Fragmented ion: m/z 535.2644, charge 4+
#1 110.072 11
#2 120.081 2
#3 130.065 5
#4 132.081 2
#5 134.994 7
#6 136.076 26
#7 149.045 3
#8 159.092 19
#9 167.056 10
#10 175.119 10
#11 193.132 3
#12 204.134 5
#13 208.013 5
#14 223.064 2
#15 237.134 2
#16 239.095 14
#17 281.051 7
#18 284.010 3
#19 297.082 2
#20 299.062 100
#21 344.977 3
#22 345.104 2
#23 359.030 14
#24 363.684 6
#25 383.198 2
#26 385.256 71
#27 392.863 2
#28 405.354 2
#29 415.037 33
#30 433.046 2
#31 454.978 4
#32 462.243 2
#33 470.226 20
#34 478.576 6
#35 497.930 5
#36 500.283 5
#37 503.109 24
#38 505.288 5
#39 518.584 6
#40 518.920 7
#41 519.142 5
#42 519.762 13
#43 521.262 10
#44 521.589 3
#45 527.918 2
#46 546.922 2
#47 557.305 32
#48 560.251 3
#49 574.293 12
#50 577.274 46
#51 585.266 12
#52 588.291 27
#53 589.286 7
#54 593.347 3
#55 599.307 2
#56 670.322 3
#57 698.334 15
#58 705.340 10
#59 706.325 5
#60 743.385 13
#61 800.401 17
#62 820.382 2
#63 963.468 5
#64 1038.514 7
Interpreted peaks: y1 +R = 175.119; y3 +PI = 385.256; y3 2+ = 193.132; y4 +D = 500.283; y5 +G = 557.305; y6 +W = 743.385; y7 +G = 800.401; y8 +Y = 963.468; y12 3+ = 478.576; y14 3+ +AG = 521.262; b4 = 462.243; b9 2+ = 470.226; b10 +V = 1038.514; b10 2+ = 519.762; b11 2+ +H = 588.291; b13 2+ +YG = 698.334; b14 3+ +W = 527.918; b15 3+ +G = 546.922; b16 3+ +D = 585.266; y6-NH3 2+ = 363.684; internal HV = 237.134; H immonium = 110.072; F immonium = 120.081; Y immonium = 136.076; W immonium = 159.092
Assignment: (+43.01)-LAFSDAGPHVHYGWGDPIR, 90%
Modifications: carbamylation on the N-terminus
Formula: C98H136N28O27
Theoretical neutral mass: 2137.0130 Da
Mass error: +7.2 ppm
Bonds covered: 12 of 18
Neutral mass: 2137.028 Da
Residues whose order the peaks leave open: L1-S4, A6-G7, P8-H9, P17-I18

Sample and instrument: The origin of the sample is Homo sapiens. The data were collected using HCD fragmentation.